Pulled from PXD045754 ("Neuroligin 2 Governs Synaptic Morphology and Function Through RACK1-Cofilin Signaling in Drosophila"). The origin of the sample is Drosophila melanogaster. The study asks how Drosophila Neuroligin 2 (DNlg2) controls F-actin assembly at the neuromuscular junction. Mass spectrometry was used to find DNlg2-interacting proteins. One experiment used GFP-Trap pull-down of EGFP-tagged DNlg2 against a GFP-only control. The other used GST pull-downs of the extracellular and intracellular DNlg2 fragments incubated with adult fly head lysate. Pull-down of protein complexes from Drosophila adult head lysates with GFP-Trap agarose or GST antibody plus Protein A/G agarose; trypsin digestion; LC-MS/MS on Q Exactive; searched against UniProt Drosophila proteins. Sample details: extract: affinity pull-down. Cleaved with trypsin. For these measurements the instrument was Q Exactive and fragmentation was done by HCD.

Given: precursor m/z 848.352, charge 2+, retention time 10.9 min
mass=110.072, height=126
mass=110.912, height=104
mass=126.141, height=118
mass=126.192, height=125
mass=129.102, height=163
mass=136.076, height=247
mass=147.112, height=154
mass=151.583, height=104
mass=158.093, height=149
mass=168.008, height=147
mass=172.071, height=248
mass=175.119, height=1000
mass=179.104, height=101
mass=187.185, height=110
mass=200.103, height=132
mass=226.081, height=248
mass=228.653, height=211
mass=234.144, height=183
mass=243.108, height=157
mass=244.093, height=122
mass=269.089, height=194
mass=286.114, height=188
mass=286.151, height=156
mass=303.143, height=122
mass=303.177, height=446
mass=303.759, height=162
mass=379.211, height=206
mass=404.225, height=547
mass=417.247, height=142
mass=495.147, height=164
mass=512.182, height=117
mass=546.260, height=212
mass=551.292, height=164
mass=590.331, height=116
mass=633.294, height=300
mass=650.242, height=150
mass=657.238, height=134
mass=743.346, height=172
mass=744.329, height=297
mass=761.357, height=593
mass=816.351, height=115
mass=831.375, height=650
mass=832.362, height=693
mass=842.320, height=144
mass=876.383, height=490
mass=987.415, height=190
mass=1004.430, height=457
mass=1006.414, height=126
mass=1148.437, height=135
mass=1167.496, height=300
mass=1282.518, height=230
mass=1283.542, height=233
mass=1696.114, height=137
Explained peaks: {"136.076": "imm. Y", "158.093": "y1-NH3", "172.071": "b2", "175.119": "y1", "243.108": "int(NQ)", "244.093": "int(QD)", "269.089": "b3-NH3", "286.114": "b3", "286.151": "y2-NH3", "303.177": "y2", "546.260": "y4", "633.294": "y5", "743.346": "y6-H2O", "744.329": "y6-NH3", "761.357": "y6", "876.383": "y7", "987.415": "y8-NH3", "1004.430": "y8", "1167.496": "y9", "1282.518": "y10"}
Proposed sequence: NGNQDYQDQSNEQR (secure)
Chemical formula: C65H98N24O30; Share of listed intensity explained: 49%; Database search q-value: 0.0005; Protein match: Vitellogenin-1 (Yp1, P02843); Organism: Drosophila melanogaster; Measured neutral mass: 1694.689 Da; Stretches of unproven order: N1-G2, N11-E12